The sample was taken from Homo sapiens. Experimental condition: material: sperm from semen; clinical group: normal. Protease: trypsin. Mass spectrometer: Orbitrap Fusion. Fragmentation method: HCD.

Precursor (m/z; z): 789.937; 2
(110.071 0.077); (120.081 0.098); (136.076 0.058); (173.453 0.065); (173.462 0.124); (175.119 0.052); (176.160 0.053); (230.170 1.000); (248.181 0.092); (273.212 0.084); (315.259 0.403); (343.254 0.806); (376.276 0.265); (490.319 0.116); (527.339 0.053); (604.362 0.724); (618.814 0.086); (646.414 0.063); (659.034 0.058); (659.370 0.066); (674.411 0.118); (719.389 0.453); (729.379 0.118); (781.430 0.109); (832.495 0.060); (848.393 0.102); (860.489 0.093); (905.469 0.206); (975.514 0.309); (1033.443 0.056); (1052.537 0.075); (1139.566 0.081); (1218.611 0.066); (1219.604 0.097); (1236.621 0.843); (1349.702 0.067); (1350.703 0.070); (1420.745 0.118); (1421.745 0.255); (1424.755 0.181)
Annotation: 376.276 (y1); 490.319 (y2); 604.362 (y3); 719.389 (y4); 905.469 (y5); 1052.537 (y6); 1139.566 (y7); 1236.621 (y8); 618.814 (y8++); 343.254 (b1); 527.339 (b3); 674.411 (b4); 860.489 (b5); 975.514 (b6); 1218.611 (y8-H2O); 1219.604 (y8-NH3); 315.259 (a1); 646.414 (a4); 832.495 (a5); 781.430 (parent-NH3++); 120.081 (immonium F); 230.170 (intact tag)
Candidates:
* [TMT6plex]-LPSFWN[Deamidated]NNK[TMT6plex] - 0.99
Modifications: a TMT 6/10/11-plex tag on the N-terminus, deamidation on N6 and a TMT 6/10/11-plex tag on K9
Molecular formula: C68[13C]8H113N15[15N]2O19
Explained intensity: 78%
Bond coverage: 8 of 8
Taxon: Homo sapiens
Stretches of unproven order: none